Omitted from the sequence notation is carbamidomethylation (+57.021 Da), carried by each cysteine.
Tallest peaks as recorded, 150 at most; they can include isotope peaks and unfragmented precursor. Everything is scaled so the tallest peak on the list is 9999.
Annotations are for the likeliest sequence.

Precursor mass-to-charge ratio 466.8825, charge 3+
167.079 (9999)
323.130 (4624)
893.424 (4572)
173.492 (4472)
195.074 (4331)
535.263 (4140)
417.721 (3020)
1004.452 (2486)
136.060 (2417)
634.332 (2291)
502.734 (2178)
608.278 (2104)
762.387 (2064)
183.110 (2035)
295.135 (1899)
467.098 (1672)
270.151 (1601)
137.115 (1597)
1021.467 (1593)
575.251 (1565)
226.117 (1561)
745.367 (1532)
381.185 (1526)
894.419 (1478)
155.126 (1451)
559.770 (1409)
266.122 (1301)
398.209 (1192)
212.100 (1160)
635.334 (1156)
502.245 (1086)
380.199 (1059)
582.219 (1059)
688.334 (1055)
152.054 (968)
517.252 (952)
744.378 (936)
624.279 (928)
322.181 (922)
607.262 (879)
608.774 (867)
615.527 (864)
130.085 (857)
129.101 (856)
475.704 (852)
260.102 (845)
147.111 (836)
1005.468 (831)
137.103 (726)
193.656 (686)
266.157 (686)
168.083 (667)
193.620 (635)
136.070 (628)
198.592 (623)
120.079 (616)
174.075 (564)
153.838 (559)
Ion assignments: 155.126 = y1, 270.151 = y2, 398.209 = y3, 535.263 = y4, 634.332 = y5, 762.387 = y6, 893.424 = y7, 1021.467 = y8, 559.770 = y9++, 137.115 = y1-H2O, 380.199 = y3-H2O, 381.185 = y3-NH3, 517.252 = y4-H2O, 744.378 = y6-H2O, 745.367 = y6-NH3, 1004.452 = y8-NH3, 502.245 = y8-H2O++, 502.734 = y8-NH3++, 183.110 = b2-H3PO4, 635.334 = y5 M+1, 894.419 = y7 M+1, 1005.468 = y8-NH3 M+1
Candidate sequences:
- LS[+79.9663]PQMQVHQDK[+8.0142] | secure, 99%
PTMs: phosphorylation on S2 and a heavy SILAC label on K11
Chemical formula: C49[13C]6H92N15[15N]2O21PS
Monoisotopic mass: 1397.6254 Da
Backbone bonds with an ion: 9 of 10
Protein's organism: Homo sapiens
Measured neutral mass: 1397.626 Da
Order taken from the database: L1-S2

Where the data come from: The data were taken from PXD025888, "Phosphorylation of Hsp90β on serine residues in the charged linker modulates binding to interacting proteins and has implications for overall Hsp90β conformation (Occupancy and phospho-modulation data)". Origin (species): Homo sapiens. Note that the instrument was Orbitrap Fusion.